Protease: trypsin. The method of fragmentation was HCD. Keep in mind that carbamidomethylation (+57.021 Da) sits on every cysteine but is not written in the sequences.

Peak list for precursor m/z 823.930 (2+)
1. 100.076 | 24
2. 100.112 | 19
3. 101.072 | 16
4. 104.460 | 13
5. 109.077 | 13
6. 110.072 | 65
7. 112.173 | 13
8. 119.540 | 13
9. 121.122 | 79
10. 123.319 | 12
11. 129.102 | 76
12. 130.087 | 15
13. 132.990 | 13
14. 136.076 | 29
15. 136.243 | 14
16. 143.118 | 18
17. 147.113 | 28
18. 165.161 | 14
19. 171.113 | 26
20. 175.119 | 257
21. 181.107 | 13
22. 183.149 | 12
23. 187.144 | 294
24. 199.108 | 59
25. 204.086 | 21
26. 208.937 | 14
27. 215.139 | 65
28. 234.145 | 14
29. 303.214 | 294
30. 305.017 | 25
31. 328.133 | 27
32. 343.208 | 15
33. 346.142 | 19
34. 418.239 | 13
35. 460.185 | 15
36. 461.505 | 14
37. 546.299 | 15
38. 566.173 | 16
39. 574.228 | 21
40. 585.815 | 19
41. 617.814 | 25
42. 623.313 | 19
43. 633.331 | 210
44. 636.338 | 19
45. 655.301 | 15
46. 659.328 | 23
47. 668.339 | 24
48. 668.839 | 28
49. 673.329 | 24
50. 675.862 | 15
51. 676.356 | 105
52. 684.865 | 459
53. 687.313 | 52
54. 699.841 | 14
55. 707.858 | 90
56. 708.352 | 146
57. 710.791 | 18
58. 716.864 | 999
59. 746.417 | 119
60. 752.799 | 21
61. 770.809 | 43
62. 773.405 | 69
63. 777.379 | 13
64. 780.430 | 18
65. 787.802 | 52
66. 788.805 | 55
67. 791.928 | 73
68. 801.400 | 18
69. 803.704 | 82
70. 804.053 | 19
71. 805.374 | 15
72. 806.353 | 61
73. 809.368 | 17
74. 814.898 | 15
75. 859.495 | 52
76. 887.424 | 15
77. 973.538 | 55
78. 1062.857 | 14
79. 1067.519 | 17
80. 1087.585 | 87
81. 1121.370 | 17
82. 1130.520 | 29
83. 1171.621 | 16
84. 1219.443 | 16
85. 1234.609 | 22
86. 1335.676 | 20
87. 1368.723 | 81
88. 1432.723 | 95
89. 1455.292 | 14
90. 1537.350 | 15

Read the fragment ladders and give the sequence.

The precursor at m/z 823.930 with charge 2+ has a neutral mass of 1645.845 Da.

y ladder, starting at 19.018 for water plus a proton, read from the C-terminus:
y1 175.119: +156.101 = R
y2 303.214: +128.095 = K
y3 418.239: +115.025 = D
y4 546.299: +128.060 = Q
y5 633.331: +87.032 = S
y6 746.417: +113.086 = L/I
y7 859.495: +113.078 = L/I
y8 973.538: +114.043 = N
y9 1087.585: +114.047 = N
y10 1234.609: +147.024 = M(+15.99)
y11 1335.676: +101.067 = T
y12 1432.723: +97.047 = P
Between the last y ion and the whole peptide (MH+): 214.13 = a gap consistent with L/I + T

The steps fix [gap 214.13]PTM[Oxidation]NNLLSQDKR, where a mass stands for residues that they leave open. Any L could be I.

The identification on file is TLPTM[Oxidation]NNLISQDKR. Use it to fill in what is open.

- TL: calculated 214.132, observed 214.13
The whole peptide comes to 1645.846 Da, against 1645.845 measured.

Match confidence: secure, 99%
Matched peaks: 101.072 is Imm-Q, 171.113 is int PT-CO, 175.119 is y1+, 187.144 is a2+, 199.108 is int PT, 215.139 is b2+, 303.214 is y2+, 328.133 is int PTM[Oxidation]-H2O, 346.142 is int PTM[Oxidation], 418.239 is y3+, 460.185 is int PTM[Oxidation]N, 546.299 is y4+, 574.228 is int PTM[Oxidation]NN, 585.815 is y10-CH4SO++, 617.814 is y10++, 633.331 is y5+, 636.338 is y11-CH4SO++, 659.328 is y11-H2O++, 668.339 is y11++, 668.839 is y11++ isotope, 684.865 is y12-CH4SO++, 687.313 is int PTM[Oxidation]NNL, 707.858 is y12-H2O++, 708.352 is y12-NH3++, 716.864 is y12++, 746.417 is y6+, 773.405 is y13++, 791.928 is prec-CH4SO++, 859.495 is y7+, 973.538 is y8+, 1087.585 is y9+, 1234.609 is y10+, 1335.676 is y11+, 1368.723 is y12-CH4SO+, 1432.723 is y12+